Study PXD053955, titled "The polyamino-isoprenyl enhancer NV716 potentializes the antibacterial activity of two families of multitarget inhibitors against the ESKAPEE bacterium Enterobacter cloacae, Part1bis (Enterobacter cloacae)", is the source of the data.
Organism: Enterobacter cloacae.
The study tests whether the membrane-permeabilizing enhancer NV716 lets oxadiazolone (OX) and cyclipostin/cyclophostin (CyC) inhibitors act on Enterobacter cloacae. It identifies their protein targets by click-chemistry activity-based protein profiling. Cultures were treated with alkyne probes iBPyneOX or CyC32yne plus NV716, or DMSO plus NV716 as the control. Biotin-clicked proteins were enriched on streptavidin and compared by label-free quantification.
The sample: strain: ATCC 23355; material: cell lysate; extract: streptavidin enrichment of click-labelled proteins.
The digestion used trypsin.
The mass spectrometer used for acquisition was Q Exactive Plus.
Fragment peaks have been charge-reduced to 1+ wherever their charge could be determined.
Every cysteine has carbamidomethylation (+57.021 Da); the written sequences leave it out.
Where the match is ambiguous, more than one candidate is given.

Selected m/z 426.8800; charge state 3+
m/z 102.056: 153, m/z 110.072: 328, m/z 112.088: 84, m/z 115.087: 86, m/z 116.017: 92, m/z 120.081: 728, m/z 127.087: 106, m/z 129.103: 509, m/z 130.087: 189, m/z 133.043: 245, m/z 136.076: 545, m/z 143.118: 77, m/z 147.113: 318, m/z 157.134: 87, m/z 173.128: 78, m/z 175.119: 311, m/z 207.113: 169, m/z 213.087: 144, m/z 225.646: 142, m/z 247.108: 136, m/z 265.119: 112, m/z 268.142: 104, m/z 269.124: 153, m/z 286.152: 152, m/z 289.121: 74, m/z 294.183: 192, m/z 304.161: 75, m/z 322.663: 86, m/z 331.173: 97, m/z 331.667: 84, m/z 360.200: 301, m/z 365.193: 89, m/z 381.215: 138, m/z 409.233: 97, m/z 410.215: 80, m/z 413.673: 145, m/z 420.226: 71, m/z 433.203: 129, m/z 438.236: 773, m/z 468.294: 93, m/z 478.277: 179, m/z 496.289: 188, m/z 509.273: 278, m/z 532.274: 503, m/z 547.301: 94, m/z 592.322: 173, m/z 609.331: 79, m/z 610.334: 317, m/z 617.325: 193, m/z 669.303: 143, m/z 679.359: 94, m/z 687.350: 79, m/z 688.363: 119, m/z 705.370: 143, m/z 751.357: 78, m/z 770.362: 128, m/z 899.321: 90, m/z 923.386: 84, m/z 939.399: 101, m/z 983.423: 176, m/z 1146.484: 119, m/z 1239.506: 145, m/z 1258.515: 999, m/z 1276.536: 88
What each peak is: y1 +K at 147.113, y2 +F at 294.183, y3 +S at 381.215, y4 +G at 438.236, y5 +A at 509.273, y6 +C at 669.303, b2 +ER at 286.152, b4 +PL at 496.289, b5 +N at 610.334, b6 +C at 770.362, y1-H2O at 129.103, y1-NH3 at 130.087, y4-H2O at 420.226, b2-H2O at 268.142, b2-NH3 at 269.124, b3-H2O at 365.193, b4-H2O at 478.277, b5-H2O at 592.322, a1 at 102.056, a4 at 468.294, Imm-R-NH3 at 112.088, Imm-F at 120.081, Imm-C(cam) at 133.043
Peptide call: ERPLNCAGSFK, confident, 99%
Molecular formula: C54H87N17O17S
Calculated mass: 1277.6187 Da
Bond coverage: 8 of 10
Observed mass: 1277.618 Da